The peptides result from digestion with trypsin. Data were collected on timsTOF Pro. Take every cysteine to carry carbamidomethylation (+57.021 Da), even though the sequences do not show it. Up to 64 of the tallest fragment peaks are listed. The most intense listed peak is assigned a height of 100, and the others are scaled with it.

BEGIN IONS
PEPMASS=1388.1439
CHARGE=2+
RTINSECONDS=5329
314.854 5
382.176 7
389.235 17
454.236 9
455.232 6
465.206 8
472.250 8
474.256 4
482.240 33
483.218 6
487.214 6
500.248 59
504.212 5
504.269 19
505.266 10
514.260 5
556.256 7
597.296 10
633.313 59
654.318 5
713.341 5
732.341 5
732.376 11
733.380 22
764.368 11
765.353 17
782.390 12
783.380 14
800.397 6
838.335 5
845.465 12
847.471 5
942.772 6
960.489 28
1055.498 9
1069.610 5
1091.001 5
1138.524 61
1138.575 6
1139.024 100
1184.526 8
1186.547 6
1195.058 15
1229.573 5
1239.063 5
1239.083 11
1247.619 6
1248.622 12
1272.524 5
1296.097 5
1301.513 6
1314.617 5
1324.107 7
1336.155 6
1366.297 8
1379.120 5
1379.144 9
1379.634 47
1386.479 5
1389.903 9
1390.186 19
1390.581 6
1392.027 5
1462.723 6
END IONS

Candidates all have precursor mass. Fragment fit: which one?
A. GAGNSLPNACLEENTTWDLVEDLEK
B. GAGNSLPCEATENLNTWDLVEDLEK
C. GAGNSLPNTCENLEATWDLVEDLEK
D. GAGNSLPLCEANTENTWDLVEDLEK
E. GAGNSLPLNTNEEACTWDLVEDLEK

Answer: A
The counts of b and y ions that match are 16 for A, 12 for B, 12 for C, 13 for D and 12 for E.

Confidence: firm, 99%
Ions assigned: y3 389.235, a6 472.250, b6-H2O 482.240, b6-NH3 483.218, b6 500.248, internal-TTWD 504.212, y4 504.269, internal-PNACL 556.256, b7 597.296, y5 633.313, y6 732.376, b9-H2O 764.368, b9-NH3 765.353, b9 782.390, y7 845.465, y8 960.489, b11 1055.498, y19(2+) 1138.524, y19(2+) isotope 1139.024, b12 1184.526, y20-NH3(2+) 1186.547, y20(2+) 1195.058, y21-H2O(2+) 1229.573, y10 1247.619, y23(2+) 1324.107, parent-H2O(2+) 1379.144, parent-NH3(2+) 1379.634, y12 1462.723